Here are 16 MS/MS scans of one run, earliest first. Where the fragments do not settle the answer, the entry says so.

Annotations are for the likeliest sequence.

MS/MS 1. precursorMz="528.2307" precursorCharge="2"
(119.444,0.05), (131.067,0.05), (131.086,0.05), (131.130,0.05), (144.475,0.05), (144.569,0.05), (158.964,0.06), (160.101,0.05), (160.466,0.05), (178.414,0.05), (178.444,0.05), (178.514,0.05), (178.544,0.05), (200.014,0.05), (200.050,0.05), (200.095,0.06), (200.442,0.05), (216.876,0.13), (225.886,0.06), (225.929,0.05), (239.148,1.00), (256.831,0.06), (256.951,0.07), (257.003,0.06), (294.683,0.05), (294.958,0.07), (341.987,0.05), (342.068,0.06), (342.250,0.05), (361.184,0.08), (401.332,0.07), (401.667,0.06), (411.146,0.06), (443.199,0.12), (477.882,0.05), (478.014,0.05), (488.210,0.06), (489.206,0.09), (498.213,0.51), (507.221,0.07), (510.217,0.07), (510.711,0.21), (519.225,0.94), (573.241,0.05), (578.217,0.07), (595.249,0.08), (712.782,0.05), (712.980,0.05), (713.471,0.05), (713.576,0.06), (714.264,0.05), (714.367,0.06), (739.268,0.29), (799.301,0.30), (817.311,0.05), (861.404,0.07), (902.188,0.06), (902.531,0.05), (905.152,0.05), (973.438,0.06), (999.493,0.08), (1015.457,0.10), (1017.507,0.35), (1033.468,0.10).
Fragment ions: none made
Candidate: unidentified

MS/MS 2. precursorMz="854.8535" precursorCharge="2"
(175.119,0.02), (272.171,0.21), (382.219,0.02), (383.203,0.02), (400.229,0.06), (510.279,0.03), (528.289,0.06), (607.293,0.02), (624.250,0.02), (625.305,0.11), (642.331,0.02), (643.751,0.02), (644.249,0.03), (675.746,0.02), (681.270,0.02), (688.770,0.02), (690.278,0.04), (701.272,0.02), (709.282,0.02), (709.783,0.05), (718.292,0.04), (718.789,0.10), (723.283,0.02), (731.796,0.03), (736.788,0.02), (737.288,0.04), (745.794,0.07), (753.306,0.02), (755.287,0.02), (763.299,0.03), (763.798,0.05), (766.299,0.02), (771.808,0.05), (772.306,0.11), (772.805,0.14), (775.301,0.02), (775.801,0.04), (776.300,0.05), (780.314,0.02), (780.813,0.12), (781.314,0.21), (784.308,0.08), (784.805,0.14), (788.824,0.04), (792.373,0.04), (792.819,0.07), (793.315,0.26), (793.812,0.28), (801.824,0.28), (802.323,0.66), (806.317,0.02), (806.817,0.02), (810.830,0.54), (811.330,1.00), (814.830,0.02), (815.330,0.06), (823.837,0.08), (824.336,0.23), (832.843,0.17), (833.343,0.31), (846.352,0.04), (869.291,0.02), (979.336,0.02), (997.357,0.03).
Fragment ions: none made
Candidate: not identified

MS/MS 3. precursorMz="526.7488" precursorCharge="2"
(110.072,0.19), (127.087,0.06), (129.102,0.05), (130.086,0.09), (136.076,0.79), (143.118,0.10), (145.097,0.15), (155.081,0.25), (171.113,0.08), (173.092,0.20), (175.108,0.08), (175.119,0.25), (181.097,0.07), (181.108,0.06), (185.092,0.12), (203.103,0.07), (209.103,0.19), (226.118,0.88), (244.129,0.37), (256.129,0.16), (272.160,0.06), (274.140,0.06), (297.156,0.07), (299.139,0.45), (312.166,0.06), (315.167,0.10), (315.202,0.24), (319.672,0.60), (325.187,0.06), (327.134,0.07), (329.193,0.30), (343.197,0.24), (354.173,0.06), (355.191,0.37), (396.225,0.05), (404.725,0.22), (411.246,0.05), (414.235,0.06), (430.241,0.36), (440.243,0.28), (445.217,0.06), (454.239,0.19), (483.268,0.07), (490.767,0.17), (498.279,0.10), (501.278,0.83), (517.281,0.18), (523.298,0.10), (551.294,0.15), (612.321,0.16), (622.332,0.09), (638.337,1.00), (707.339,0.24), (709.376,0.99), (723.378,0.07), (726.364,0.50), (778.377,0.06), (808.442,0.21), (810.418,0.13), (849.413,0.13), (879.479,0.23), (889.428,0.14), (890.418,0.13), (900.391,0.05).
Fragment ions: 110.072 = imm(H), 136.076 = imm(Y), 175.119 = y1, 299.139 = a2, 327.134 = b2, 411.246 = y3, 445.217 = y7^2, 498.279 = y4, 612.321 = y5, 726.364 = y6, 889.428 = y7
Candidate: YYNNSVHR
ID confidence: strong
Precursor error: -0.5 ppm; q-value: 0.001; Residues whose order the peaks leave open: V6-H7

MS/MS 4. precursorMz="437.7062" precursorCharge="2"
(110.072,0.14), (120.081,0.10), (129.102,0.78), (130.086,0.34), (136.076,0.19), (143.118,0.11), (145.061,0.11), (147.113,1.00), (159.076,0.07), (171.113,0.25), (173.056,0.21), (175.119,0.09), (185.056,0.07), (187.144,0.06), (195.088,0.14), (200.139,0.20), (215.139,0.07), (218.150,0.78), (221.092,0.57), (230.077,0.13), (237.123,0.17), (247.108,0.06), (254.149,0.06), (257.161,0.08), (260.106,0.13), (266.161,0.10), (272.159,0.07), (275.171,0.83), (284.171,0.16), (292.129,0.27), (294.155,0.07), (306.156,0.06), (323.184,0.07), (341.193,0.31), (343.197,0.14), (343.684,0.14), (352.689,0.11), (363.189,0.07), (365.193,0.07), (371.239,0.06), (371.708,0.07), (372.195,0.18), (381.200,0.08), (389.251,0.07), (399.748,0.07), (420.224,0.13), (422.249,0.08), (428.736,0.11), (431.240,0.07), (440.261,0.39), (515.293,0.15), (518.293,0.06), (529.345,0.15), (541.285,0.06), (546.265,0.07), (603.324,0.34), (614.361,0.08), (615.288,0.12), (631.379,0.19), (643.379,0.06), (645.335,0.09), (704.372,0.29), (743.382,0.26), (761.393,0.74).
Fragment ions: 110.072 = imm(H), 120.081 = imm(F), 129.102 = y1-18, 130.086 = y1-17, 147.113 = y1, 230.077 = b2, 431.240 = y3, 546.265 = y4, 645.335 = y5
Candidate: DNVDHFK
ID confidence: weak
Runners-up: DNVDFHK (very weak)
These differ by one swap of neighbours.

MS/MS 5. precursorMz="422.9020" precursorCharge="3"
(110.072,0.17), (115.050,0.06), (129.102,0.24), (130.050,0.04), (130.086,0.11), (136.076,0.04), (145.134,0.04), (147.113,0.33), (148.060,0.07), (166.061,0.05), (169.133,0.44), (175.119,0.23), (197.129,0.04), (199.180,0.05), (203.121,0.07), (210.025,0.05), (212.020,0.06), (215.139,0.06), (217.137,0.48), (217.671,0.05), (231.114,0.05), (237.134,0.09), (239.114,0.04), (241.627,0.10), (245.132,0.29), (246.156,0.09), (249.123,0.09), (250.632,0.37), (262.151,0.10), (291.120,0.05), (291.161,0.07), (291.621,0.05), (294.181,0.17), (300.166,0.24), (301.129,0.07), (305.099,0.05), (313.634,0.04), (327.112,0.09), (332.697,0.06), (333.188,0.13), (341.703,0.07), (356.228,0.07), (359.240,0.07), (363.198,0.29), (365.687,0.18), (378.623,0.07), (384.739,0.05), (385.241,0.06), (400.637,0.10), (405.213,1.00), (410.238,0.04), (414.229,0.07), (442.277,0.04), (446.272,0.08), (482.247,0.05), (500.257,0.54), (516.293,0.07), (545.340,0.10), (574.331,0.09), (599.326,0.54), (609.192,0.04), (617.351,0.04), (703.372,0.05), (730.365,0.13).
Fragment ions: none made
Candidate: not identified

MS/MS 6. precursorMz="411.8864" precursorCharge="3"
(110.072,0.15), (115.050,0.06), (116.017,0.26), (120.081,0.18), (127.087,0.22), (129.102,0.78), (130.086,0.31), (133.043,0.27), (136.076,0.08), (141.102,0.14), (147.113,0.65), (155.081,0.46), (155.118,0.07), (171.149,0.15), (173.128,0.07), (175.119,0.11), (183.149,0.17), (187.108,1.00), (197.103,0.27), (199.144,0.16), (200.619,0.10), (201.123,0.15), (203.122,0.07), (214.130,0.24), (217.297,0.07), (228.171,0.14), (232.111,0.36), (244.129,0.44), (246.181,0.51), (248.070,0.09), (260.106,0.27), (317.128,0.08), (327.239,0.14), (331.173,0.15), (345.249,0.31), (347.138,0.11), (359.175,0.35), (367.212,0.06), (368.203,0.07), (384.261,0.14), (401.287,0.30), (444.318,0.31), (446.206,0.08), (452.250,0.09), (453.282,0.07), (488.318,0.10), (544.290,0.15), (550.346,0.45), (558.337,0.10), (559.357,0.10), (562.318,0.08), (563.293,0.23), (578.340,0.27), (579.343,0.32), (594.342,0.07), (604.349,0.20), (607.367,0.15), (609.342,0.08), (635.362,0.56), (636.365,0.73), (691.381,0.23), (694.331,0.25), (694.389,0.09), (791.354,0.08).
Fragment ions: 129.102 = y1-18, 130.086 = y1-17, 133.043 = a1, 147.113 = y1, 228.171 = y2-18, 232.111 = a2, 246.181 = y2, 260.106 = b2, 317.128 = int(MAN), 359.175 = b3, 488.318 = y3, 559.357 = y4
Candidate: C[+57.0215]VVMANAK[+114.0429]VK
ID confidence: strong
Precursor error: +0.3 ppm; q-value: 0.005; Residues whose order the peaks leave open: C1-V2, M4-N6

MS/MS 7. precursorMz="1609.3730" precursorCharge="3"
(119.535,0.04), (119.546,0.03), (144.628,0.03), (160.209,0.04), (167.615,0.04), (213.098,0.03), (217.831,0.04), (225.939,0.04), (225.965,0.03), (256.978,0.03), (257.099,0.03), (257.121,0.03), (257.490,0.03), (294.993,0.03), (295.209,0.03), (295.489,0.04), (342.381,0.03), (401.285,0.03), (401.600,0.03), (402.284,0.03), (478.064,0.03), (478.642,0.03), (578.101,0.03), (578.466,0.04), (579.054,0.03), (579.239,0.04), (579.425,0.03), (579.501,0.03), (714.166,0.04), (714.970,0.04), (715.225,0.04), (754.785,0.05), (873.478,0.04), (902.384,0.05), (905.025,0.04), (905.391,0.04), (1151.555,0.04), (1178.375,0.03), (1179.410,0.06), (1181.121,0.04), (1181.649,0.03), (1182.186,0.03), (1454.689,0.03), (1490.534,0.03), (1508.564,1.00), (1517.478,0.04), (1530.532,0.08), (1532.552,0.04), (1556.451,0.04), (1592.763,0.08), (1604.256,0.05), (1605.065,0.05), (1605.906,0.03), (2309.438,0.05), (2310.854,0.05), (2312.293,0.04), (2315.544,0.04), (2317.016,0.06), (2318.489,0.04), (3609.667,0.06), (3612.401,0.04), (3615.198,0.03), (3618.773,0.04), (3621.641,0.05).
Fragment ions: none made
Candidate: unknown

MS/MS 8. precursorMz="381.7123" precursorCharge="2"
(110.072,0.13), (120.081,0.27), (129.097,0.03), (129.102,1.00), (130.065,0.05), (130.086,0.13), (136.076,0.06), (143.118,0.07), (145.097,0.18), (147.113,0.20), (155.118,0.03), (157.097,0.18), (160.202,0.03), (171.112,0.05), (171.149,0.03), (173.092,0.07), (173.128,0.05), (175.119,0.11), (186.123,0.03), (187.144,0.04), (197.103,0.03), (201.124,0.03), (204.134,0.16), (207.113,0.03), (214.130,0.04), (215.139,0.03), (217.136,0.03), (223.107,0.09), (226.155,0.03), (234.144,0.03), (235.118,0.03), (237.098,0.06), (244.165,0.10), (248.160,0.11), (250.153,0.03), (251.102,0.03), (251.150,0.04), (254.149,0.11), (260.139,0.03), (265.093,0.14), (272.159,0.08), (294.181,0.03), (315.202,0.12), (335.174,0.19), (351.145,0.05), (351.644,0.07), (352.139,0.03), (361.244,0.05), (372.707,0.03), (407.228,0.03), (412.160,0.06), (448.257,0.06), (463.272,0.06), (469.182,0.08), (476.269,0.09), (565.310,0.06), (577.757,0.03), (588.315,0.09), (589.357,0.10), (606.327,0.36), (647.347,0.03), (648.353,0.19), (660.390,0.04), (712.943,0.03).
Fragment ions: 129.102 = a2, 130.086 = y1-17, 147.113 = y1, 157.097 = b2, 186.123 = a3, 187.144 = int(TI-28), 204.134 = y2, 215.139 = int(TI), 254.149 = int(GTI-18), 272.159 = int(GTI), 335.174 = y3, 372.707 = parent-18^2, 448.257 = y4, 588.315 = y6-18, 606.327 = y6
Candidate: GVGTIMGK
ID confidence: strong
Precursor error: -0.7 ppm; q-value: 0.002; Residues whose order the peaks leave open: G1-V2, G3-T4

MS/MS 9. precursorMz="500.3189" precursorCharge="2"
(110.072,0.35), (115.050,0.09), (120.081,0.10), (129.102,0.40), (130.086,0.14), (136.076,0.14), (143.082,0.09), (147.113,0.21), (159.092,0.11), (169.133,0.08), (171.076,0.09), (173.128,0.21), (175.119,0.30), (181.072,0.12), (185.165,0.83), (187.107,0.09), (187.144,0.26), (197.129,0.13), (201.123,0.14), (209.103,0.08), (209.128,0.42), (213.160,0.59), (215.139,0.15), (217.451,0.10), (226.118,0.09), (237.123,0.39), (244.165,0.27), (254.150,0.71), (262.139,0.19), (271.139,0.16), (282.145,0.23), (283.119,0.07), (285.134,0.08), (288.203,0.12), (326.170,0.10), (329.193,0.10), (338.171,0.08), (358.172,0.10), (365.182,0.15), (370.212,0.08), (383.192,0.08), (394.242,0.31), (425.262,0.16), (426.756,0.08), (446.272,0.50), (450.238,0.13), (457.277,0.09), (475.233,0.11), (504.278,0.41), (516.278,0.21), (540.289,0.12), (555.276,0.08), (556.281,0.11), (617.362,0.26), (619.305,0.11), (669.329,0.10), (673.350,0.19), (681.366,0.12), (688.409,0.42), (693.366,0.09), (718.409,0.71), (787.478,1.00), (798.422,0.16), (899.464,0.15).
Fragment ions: 175.119 = y1, 185.165 = a2, 213.160 = b2, 394.242 = y6^2, 446.272 = y4, 688.409 = y5, 787.478 = y6
Candidate: VIVK[+114.0429]GLTR
ID confidence: moderate

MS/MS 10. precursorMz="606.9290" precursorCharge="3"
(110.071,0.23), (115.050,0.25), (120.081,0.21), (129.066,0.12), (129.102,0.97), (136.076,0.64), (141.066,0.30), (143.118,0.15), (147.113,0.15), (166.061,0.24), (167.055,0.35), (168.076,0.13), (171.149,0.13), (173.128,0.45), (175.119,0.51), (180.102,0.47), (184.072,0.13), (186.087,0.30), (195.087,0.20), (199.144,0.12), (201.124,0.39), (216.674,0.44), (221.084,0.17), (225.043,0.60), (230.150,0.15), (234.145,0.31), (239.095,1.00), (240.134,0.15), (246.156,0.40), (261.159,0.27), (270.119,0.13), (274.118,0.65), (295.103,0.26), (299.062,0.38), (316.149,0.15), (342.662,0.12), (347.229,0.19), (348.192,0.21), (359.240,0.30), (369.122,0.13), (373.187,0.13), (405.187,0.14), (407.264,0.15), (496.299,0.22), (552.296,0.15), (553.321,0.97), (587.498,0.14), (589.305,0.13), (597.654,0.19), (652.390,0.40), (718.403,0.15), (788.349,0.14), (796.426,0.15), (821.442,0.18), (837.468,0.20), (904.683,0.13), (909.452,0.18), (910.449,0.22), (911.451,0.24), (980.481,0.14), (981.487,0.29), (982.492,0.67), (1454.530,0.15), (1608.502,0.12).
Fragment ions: none made
Candidate: unassigned

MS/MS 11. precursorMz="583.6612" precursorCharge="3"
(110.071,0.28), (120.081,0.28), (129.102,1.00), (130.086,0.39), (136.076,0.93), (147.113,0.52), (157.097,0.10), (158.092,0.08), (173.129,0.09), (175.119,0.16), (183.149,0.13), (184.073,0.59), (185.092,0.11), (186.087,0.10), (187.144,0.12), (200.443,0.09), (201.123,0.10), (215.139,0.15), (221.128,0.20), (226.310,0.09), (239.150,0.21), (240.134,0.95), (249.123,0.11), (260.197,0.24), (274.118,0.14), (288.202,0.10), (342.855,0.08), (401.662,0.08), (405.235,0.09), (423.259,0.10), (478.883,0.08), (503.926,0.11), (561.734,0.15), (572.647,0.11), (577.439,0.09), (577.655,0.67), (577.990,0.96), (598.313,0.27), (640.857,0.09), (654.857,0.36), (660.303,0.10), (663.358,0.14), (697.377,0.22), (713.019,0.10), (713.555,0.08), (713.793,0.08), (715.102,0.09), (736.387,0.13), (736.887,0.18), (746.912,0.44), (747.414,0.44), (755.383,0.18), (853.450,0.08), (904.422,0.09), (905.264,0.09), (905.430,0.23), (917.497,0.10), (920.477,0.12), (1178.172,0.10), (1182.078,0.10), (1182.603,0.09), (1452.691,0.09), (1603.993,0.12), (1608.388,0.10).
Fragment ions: 120.081 = b2-18^2, 129.102 = y1-18, 130.086 = y1-17, 136.076 = imm(Y), 147.113 = y1, 239.150 = b2-18, 240.134 = b2-17, 260.197 = y2, 405.235 = b7^2, 423.259 = y3, 577.655 = parent-18^3, 577.990 = parent-17^3, 598.313 = b10-18^2, 654.857 = b11-18^2, 697.377 = y11^2, 736.387 = b12-18^2, 736.887 = b12-17^2, 746.912 = y12^2, 747.414 = y12^2+i
Candidate: QKVERPAQFELYLK
ID confidence: strong
Precursor error: -0.2 ppm; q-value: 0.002; Residues whose order the peaks leave open: Q1-K2, E4-A7, Q8-L11

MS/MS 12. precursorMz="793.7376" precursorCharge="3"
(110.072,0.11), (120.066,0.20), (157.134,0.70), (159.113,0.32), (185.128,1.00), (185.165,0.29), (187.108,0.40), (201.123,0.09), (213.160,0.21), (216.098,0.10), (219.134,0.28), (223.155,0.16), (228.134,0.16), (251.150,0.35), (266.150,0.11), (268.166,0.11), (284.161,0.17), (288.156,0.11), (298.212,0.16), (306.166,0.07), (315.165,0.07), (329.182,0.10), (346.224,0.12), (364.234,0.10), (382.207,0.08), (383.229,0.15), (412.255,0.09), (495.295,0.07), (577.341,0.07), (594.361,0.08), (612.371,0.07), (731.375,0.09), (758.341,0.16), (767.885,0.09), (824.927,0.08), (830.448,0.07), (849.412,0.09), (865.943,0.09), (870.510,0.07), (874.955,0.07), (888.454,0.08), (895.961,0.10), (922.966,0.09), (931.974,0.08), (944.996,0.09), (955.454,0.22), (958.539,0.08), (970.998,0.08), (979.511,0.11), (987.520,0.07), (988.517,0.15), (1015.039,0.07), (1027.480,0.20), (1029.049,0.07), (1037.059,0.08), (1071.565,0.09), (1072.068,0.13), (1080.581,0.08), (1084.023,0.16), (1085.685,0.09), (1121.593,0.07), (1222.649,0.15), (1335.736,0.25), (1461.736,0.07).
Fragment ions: 185.165 = a2, 213.160 = b2, 767.885 = y14^2, 830.448 = y7, 849.412 = y15^2, 955.454 = y17^2, 1027.480 = y19^2, 1084.023 = y20^2
Candidate: LVIGSPDYFGAGKEDGEGGK[+114.0429]IR
ID confidence: strong
Precursor error: +1.8 ppm; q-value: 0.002; Residues whose order the peaks leave open: L1-V2, G4-S5, P6-D7, F9-D15, G16-R22

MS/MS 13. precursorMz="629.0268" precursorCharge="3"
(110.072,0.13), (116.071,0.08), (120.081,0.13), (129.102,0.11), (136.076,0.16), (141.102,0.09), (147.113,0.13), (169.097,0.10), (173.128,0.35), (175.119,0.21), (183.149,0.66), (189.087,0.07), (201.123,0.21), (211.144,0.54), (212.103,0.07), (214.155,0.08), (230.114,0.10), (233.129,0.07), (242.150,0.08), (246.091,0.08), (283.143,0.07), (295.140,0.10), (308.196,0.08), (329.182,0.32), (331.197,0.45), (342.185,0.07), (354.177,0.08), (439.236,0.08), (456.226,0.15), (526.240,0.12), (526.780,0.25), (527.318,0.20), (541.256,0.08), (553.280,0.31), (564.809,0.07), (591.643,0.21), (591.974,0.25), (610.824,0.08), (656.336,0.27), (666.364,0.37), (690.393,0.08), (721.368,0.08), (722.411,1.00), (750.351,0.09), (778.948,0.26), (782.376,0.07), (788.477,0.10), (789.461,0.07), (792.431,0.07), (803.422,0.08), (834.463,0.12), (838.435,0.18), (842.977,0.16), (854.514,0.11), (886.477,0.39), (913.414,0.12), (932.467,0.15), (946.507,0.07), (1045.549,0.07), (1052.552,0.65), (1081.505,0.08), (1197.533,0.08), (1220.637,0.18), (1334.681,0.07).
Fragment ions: 173.128 = a2, 175.119 = y1, 201.123 = b2, 329.182 = b3, 656.336 = y6, 722.411 = y13^2, 778.948 = y14^2, 789.461 = b15-18^2, 842.977 = y15^2
Candidate: SLQIPIRPQPVPAPTDR
ID confidence: moderate

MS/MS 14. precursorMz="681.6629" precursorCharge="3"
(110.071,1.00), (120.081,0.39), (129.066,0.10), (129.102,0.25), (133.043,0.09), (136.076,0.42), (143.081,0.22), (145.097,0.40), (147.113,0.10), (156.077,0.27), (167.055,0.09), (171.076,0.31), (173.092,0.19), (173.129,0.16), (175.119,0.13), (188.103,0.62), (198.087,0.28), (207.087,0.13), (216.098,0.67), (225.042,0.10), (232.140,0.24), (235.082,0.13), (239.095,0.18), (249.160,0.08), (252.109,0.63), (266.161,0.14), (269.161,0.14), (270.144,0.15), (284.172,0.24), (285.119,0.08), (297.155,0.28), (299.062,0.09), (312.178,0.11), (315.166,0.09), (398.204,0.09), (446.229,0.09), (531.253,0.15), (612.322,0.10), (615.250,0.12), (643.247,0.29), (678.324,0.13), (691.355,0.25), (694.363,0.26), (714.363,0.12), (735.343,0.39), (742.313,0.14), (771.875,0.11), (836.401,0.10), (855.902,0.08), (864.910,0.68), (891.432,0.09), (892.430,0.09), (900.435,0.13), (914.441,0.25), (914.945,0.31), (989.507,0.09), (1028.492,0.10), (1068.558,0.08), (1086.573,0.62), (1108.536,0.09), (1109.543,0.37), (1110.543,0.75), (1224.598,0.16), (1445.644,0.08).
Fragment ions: none made
Candidate: no peptide assigned

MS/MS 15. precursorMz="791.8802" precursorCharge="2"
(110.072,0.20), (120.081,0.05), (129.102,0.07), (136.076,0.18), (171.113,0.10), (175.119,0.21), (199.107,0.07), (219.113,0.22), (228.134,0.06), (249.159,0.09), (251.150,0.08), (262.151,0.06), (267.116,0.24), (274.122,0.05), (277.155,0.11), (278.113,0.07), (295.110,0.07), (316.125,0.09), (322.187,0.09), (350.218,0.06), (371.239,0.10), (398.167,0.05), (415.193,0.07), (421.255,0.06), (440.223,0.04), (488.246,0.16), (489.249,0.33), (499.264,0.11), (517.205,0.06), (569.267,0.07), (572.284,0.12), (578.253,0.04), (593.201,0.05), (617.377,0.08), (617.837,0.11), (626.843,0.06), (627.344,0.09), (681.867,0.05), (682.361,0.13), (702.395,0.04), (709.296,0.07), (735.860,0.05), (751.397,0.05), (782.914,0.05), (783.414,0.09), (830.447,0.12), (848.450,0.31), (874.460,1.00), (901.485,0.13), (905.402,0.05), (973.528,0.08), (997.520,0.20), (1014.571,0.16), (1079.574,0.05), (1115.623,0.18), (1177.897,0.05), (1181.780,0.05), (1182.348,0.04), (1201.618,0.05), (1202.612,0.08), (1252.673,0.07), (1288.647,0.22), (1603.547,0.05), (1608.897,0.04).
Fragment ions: none made
Candidate: unknown

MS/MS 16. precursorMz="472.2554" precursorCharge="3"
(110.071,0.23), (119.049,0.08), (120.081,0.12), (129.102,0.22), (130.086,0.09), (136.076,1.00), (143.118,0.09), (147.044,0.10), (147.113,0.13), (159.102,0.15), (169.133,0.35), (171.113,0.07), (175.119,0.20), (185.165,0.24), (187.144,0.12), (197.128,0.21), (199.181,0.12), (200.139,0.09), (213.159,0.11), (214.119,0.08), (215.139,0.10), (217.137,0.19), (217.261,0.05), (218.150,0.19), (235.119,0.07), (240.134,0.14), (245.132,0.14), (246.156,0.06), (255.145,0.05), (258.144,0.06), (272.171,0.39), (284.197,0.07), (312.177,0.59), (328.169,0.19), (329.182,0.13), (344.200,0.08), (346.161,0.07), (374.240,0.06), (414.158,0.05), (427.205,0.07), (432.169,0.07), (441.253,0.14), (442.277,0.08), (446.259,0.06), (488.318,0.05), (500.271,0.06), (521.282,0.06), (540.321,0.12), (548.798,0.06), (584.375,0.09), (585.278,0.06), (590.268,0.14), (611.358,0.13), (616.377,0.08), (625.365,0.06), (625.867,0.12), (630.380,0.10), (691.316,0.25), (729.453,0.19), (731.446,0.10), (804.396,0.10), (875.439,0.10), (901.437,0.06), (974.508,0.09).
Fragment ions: 110.071 = imm(H), 136.076 = imm(Y), 143.118 = int(VA-28), 169.133 = a2, 171.113 = int(VA), 175.119 = y1, 185.165 = int(IV-28), 187.144 = int(LT-28), 197.128 = b2, 213.159 = int(IV), 215.139 = int(LT), 217.137 = int(MI-28), 245.132 = int(MI), 284.197 = int(IVA), 312.177 = y2, 328.169 = b3, 344.200 = int(VMI), 346.161 = y5^2, 427.205 = y3, 441.253 = b4, 540.321 = b5, 590.268 = y4, 611.358 = b6, 691.316 = y5, 804.396 = y6, 875.439 = y7, 974.508 = y8
Candidate: PVMIVALTYDHR
ID confidence: strong
Precursor error: +0.4 ppm; Residues whose order the peaks leave open: P1-V2
Probable second peptide in the scan: YGLNHVVALVEAK, charge 3, m/z 471.60; its peaks: 147.113 = y1, 218.150 = y2, 446.259 = y4, 585.278 = b5, 630.380 = y6, 729.453 = y7

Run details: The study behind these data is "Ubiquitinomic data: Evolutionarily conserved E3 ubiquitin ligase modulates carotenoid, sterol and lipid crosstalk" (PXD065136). Sample species: Phaffia rhodozyma. Conditions of this sample: strain: CBS 6938; genotype: wild type; material: cells; time: 12 h culture; extract: K-ε-GG ubiquitin remnant peptide enrichment. Proteins were proteolysed with trypsin. Fragment spectra were generated by HCD and measured on Q Exactive HF-X.